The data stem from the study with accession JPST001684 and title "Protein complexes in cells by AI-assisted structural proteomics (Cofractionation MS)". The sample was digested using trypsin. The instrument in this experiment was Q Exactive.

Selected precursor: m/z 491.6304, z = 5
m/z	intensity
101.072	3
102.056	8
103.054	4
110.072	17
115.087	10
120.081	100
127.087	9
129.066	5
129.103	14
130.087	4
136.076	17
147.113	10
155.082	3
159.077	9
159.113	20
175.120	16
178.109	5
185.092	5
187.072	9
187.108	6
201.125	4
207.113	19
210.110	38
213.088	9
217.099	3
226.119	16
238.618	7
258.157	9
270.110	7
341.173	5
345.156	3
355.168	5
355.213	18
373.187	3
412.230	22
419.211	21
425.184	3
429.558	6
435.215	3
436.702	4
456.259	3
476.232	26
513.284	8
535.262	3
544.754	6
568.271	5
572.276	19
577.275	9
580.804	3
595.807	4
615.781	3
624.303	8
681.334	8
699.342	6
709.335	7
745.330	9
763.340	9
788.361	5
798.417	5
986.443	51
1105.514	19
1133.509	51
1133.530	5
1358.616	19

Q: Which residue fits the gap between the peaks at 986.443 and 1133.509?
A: Gap of 147.066 observed, consistent with residue mass 147.068 for phenylalanine (F).

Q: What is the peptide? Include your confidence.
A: RFMHHYNFPQFSVGETGPM(ox)R, 99%

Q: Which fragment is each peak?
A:
- y1, 175.120
- y3, 419.211
- y3++, 210.110
- y4, 476.232
- y4++, 238.618
- y5, 577.275
- y7, 763.340
- b3, 435.215
- b4, 572.276
- b5, 709.335
- b5++, 355.168
- b6++, 436.702
- b7, 986.443
- b8, 1133.509
- b9++, 615.781
- b10, 1358.616
- y2-CH4SO, 258.157
- y3-CH4SO++, 178.109
- y4-CH4SO, 412.230
- y6-NH3++, 345.156
- y7-CH4SO, 699.342
- y7-H2O, 745.330
- b12-NH3++, 788.361
- a8, 1105.514
- int GP-CO, 127.087
- int GP, 155.082
- int TG, 159.077
- int SV-CO, 159.113
- int GE, 187.072
- int SV, 187.108
- int PQ, 226.119
- int FPQ, 373.187
- int YNF, 425.184
- imm Q, 101.072
- imm E, 102.056
- imm H, 110.072
- imm F, 120.081
- imm Y, 136.076